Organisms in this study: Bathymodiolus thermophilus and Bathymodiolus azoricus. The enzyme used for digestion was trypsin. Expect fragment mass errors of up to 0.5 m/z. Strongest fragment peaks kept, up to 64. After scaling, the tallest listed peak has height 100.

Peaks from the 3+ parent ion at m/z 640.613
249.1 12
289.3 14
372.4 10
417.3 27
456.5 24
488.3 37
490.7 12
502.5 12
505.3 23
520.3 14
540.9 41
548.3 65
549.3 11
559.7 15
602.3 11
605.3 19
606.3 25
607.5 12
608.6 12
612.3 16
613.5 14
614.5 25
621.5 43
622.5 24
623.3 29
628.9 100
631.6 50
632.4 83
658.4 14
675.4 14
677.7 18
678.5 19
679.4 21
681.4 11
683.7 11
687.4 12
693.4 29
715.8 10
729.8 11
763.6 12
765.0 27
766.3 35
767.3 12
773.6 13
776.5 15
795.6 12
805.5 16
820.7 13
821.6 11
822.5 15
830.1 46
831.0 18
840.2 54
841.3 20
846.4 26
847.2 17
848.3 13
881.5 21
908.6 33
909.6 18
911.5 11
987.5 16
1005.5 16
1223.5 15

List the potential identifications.
LETSDFFAQDSMMQNR, very strong

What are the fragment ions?
289.3 is y2; 417.3 is y3; 548.3 is y4; 679.4 is y5; 766.3 is y6; 881.5 is y7; 505.3 is y8++; 540.9 is y9++; 614.5 is y10++; 693.4 is b6; 911.5 is b8; 456.5 is b8++; 520.3 is b9++; 621.5 is b11++; 675.4 is b6-H2O; 612.3 is b11-H2O++; 549.3 is y4 isotope; 767.3 is y6 isotope

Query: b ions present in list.
b6, b8, b9 and b11.

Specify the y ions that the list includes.
y2, y3, y4, y5, y6, y7, y8, y9 and y10.